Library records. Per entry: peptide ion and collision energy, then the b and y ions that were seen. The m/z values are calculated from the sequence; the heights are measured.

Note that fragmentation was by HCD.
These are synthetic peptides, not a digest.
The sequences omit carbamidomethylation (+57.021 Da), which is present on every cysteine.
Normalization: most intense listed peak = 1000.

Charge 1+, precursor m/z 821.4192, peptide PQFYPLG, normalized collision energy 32
226.119 = 800 = b2
286.176 = 320 = y3
373.187 = 1000 = b3
449.239 = 140 = y4
536.250 = 260 = b4
596.308 = 20 = y5
633.303 = 40 = b5
746.387 = 20 = b6

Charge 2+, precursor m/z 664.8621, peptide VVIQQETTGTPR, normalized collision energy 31
175.119 = 60 = y1
199.144 = 750 = b2
272.172 = 270 = y2
312.228 = 130 = b3
373.219 = 80 = y3
430.241 = 220 = y4
440.287 = 70 = b4
509.252 = 130 = y9²⁺
531.289 = 190 = y5
565.794 = 140 = y10²⁺
568.345 = 40 = b5
615.328 = 30 = y11²⁺
632.336 = 390 = y6
697.388 = 20 = b6
761.379 = 500 = y7
889.437 = 1000 = y8
1017.496 = 640 = y9
1130.580 = 470 = y10

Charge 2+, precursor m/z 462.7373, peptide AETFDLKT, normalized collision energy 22
120.066 = 70 = y1
201.087 = 580 = b2
248.160 = 70 = y2
302.135 = 100 = b3
361.245 = 120 = y3
362.697 = 90 = y6²⁺
403.208 = 50 = b7²⁺
427.219 = 40 = y7²⁺
476.271 = 90 = y4
623.340 = 170 = y5
724.388 = 1000 = y6
853.430 = 60 = y7

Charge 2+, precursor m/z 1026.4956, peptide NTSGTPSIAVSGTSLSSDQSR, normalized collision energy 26
175.119 = 40 = y1
216.098 = 250 = b2
360.151 = 70 = b4
390.210 = 90 = y3
461.199 = 300 = b5
592.269 = 120 = y5
679.301 = 220 = y6
758.368 = 70 = b8
792.385 = 50 = y7
796.400 = 630 = y16²⁺
829.405 = 80 = b9
846.924 = 80 = y17²⁺
875.434 = 50 = y18²⁺
879.417 = 140 = y8
918.950 = 40 = y19²⁺
928.473 = 60 = b10
980.464 = 110 = y9
1015.505 = 70 = b11
1037.486 = 360 = y10
1124.518 = 880 = y11
1223.586 = 460 = y12
1294.623 = 710 = y13
1407.707 = 140 = y14
1494.740 = 80 = y15
1591.792 = 1000 = y16
1692.840 = 50 = y17
1749.861 = 80 = y18

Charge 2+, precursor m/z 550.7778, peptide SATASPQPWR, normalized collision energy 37
159.076 = 250 = b2
175.119 = 180 = y1
260.124 = 190 = b3
331.161 = 20 = b4
342.185 = 150 = y5²⁺
361.198 = 30 = y2
385.701 = 40 = y6²⁺
418.193 = 20 = b5
458.251 = 510 = y3
586.310 = 80 = y4
683.362 = 1000 = y5
770.394 = 610 = y6
841.432 = 380 = y7
942.479 = 220 = y8